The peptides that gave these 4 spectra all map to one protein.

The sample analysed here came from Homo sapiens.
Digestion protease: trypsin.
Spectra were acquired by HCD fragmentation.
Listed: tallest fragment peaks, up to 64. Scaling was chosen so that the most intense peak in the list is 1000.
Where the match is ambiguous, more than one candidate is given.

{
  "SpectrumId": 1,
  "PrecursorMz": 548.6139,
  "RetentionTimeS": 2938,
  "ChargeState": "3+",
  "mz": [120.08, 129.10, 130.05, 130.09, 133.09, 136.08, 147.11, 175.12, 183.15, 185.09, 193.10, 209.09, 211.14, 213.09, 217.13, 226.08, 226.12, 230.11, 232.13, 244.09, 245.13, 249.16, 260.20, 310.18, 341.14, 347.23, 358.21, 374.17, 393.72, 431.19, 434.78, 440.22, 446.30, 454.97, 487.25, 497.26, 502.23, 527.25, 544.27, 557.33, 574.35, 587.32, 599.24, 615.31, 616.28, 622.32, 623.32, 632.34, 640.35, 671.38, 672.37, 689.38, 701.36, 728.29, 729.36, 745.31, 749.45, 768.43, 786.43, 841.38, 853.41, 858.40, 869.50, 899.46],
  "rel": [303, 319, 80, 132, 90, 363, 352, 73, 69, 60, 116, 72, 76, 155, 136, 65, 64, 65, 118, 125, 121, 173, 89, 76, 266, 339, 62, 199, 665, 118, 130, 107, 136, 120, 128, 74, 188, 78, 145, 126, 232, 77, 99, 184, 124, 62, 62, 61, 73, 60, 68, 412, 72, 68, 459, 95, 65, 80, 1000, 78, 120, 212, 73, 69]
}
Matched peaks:
147.11,y1 +K
260.20,y2 +L
347.23,y3 +S
446.30,y4 +V
574.35,y5 +Q
689.38,y6 +D
786.43,y7 +P
393.72,y7++
211.14,b2 +IP
358.21,b3 +F
487.25,b4 +E
544.27,b5 +G
615.31,b6 +A
729.36,b7 +N
858.40,b8 +E
129.10,y1-H2O
130.09,y1-NH3
557.33,y5-NH3
768.43,y7-H2O
841.38,b8-NH3
183.15,a2
587.32,a6
701.36,a7
185.09,PD-CO internal
213.09,PD internal
217.13,PF-CO internal
226.08,NE-H2O internal
244.09,NE internal
245.13,PF internal
341.14,NEP internal
374.17,PFE internal
431.19,PFEG internal
440.22,PDQV internal
502.23,PFEGA internal
527.25,PDQVS internal
120.08,Imm-F
Best match: IPFEGANEPDQVSLK (confident)

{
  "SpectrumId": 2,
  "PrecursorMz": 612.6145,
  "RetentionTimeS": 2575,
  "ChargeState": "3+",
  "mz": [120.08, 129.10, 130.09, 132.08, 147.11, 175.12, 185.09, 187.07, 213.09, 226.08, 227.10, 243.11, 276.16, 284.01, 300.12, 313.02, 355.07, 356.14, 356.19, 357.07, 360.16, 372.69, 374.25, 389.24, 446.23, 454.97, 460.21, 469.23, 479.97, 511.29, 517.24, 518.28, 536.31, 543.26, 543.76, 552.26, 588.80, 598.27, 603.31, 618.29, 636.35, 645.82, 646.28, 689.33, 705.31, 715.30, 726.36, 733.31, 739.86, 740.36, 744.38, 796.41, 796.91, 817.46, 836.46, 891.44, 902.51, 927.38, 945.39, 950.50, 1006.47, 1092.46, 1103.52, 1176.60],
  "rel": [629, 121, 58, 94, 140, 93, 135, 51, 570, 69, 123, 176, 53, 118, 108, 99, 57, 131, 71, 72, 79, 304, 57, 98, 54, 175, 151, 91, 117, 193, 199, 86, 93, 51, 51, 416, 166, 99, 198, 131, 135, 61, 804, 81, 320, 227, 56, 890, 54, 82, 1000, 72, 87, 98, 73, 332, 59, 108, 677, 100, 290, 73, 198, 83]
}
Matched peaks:
147.11,y1 +K
276.16,y2 +E
389.24,y3 +L
518.28,y4 +E
744.38,y6 +PE
372.69,y6++
891.44,y7 +F
446.23,y7++
1006.47,y8 +D
1103.52,y9 +P
552.26,y9++
460.21,b4
517.24,b5 +G
646.28,b6 +E
733.31,b7 +S
945.39,b9 +PD
1092.46,b10 +F
129.10,y1-H2O
130.09,y1-NH3
726.36,y6-H2O
543.26,y9-H2O++
715.30,b7-H2O
927.38,b9-H2O
618.29,a6
705.31,a7
185.09,SP internal
187.07,EG internal
213.09,PD internal
227.10,PE internal
300.12,SPD internal
356.14,PEE internal
360.16,PDF internal
469.23,PEEL internal
598.27,PEELE internal
120.08,Imm-F
543.76,y9-H2O++ 13C
Best match: RSSEGESPDFPEELEK (confident)

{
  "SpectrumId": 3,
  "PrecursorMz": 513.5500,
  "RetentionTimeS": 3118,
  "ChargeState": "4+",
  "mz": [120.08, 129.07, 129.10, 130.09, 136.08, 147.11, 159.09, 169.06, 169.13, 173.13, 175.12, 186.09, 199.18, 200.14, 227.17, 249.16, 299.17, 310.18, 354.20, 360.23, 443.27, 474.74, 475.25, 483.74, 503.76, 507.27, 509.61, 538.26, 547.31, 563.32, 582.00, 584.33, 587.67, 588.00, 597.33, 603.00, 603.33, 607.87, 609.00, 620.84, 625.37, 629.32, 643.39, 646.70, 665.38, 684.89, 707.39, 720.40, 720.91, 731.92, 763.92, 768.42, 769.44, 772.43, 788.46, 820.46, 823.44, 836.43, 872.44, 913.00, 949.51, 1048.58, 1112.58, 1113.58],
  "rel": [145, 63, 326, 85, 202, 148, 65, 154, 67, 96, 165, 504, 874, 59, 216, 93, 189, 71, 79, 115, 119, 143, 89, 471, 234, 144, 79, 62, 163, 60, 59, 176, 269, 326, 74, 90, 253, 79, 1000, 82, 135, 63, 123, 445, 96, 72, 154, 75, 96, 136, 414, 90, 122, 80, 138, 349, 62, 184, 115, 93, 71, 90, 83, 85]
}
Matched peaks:
175.12,y1 +R
360.23,y3 +GK
507.27,y4 +M[+15.9949]
707.39,y6 +SL
354.20,y6++
836.43,y7 +E
949.51,y8 +L
1112.58,y9 +Y
620.84,y10++ +K
684.89,y11++ +K
720.40,y12++ +A
763.92,y13++ +S
509.61,y13+++
820.46,y14++ +L
547.31,y14+++
913.00,y16++ +GQ
609.00,y16+++
646.70,y17+++ +L
227.17,b2 +LL
443.27,y4-CH4SO
603.33,y5-NH3
772.43,y7-CH4SO
1048.58,y9-CH4SO
731.92,y13-CH4SO++
788.46,y14-CH4SO++
199.18,a2
186.09,GQ internal
200.14,AK internal
299.17,LGQ internal
136.08,Imm-Y
720.91,y12++ 13C
1113.58,y9 13C
Best match: LLGQLSAKKYLESLM[+15.9949]GKR (fairly confident)

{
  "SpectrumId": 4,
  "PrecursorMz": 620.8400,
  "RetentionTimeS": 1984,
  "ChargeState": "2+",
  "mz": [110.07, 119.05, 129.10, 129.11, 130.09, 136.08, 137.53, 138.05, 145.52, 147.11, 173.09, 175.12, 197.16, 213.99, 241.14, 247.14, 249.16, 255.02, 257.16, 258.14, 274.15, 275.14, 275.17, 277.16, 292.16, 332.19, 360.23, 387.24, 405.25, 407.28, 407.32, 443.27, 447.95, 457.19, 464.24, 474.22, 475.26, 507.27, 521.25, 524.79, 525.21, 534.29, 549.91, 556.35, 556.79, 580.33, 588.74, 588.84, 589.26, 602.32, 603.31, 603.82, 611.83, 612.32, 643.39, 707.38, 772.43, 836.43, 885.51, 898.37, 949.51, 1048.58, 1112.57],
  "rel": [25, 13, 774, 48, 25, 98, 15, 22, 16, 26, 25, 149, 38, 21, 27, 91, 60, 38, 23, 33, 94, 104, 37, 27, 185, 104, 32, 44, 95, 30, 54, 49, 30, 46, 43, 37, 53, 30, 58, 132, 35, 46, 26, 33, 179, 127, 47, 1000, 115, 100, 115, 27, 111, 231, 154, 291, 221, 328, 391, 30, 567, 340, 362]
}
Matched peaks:
175.12,y1 +R
360.23,y3 +GK
507.27,y4 +M[+15.9949]
707.38,y6 +SL
836.43,y7 +E
949.51,y8 +L
475.26,y8++
1112.57,y9 +Y
556.79,y9++
292.16,b2 +KY
405.25,b3 +L
534.29,b4 +E
443.27,y4-CH4SO
556.35,y5-CH4SO
643.39,y6-CH4SO
772.43,y7-CH4SO
885.51,y8-CH4SO
1048.58,y9-CH4SO
524.79,y9-CH4SO++
274.15,b2-H2O
275.14,b2-NH3
387.24,b3-H2O
603.31,b5-H2O
588.84,parent-CH4SO++
611.83,parent-H2O++
612.32,parent-NH3++
249.16,YL-CO internal
277.16,YL internal
129.11,Imm-R
136.08,Imm-Y
Best match: KYLESLM[+15.9949]GKR (confident)

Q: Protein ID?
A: VIP peptides (VIP, P01282).

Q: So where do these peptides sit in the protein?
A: IPFEGANEPDQVSLK (41-55), LLGQLSAKKYLESLMGKR (93-110), KYLESLMGKR (101-110), RSSEGESPDFPEELEK (155-170).

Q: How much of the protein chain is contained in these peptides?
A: Sequence coverage: 49/170 residues, 29%.